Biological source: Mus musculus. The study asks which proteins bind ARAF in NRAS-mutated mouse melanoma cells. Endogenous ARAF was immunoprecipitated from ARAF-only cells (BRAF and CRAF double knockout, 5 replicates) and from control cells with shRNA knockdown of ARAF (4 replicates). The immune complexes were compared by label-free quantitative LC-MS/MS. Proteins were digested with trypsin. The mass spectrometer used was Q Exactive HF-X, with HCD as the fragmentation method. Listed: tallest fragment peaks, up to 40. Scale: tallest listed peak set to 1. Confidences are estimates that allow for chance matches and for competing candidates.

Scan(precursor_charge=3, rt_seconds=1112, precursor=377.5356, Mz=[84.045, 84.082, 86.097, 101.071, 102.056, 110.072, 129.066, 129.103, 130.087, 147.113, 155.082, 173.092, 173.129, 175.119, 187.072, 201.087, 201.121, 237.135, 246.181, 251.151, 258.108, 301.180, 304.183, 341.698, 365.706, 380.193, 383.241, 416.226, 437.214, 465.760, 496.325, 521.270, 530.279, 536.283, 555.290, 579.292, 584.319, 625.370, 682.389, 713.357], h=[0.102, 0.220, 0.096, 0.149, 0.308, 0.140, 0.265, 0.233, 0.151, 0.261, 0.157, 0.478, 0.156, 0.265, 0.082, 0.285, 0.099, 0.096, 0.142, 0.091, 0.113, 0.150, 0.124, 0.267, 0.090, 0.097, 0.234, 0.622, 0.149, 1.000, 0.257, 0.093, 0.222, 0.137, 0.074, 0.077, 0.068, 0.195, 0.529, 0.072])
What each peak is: [(175.119, "y1"), (301.180, "y5²⁺"), (365.706, "y6²⁺"), (416.226, "y7²⁺"), (465.760, "y8²⁺"), (530.279, "y9²⁺"), (201.087, "b2"), (173.092, "a2"), (84.045, "immonium E-H2O"), (101.071, "immonium Q"), (102.056, "immonium E")]
Likeliest peptide: AEVTEAARQR - 99%
Chemical formula: C45H79N17O17; Calculated monoisotopic mass: 1129.5840 Da; Error: +0.9 ppm; Share of listed intensity explained: 44%; Backbone bonds with an ion: 6 of 9; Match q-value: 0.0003; Protein: Plectin (Plec, Q9QXS1); Neutral mass: 1129.585 Da
Further peaks fit a co-eluting peptide: AGEIHVK, charge 2, m/z 377.22; its peaks: b2 129.066, y1 147.113, y2 246.181, b3 258.108, y3 383.241, y4 496.325, y5 625.370, y6 682.389